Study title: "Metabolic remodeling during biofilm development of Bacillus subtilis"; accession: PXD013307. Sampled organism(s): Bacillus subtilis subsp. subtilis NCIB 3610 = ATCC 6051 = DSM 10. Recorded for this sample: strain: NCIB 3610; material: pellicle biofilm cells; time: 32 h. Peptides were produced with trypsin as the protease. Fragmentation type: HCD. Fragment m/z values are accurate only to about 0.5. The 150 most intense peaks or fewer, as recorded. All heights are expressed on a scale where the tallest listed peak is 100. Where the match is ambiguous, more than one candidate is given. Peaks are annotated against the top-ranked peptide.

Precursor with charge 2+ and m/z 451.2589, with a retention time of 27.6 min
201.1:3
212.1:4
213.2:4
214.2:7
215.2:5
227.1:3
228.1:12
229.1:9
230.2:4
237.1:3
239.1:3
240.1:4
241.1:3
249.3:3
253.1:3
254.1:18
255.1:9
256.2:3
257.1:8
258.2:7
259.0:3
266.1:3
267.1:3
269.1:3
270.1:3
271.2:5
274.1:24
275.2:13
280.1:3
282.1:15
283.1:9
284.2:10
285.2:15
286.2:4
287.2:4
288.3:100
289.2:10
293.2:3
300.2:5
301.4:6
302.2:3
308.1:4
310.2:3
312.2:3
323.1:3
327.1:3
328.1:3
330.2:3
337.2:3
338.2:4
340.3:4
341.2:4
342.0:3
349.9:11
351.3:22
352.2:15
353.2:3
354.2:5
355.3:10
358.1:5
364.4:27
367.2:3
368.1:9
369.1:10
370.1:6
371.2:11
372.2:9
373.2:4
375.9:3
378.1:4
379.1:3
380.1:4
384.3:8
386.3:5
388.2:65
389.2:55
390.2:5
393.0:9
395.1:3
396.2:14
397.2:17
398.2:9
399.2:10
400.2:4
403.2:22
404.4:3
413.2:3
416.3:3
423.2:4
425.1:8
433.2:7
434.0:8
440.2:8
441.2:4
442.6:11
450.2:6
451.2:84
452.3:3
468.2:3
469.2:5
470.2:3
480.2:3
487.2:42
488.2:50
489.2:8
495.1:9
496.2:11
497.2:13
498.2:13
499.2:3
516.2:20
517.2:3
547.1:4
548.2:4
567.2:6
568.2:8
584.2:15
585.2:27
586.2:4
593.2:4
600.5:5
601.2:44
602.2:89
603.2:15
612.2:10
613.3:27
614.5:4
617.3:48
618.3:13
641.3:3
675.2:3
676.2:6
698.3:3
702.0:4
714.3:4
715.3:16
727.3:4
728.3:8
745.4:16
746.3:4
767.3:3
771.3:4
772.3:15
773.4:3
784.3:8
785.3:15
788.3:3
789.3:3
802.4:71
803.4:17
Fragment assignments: y2 +IR at 288.3 | y3 +D at 403.2 | y4 +L at 516.2 | y5 +T at 617.3 | y6 +Q at 745.4 | y7 +G at 802.4 | b3 +VGQ at 285.2 | b4-18 at 368.1 | b4-17 at 369.1 | a3 at 257.1 | y3 13C at 404.4 | y4 13C at 517.2 | y5 13C at 618.3 | y6 13C at 746.3 | y7 13C at 803.4
Possible peptides:
- VGQTLDIR, probability 0.99
PTMs: none | Elemental formula: C38H68N12O13 | Precursor error: +0.4 ppm | Intensity explained: 22% | Protein match: Uncharacterized protein YmzB (ymzB, O31786) | Neutral mass: 900.503 Da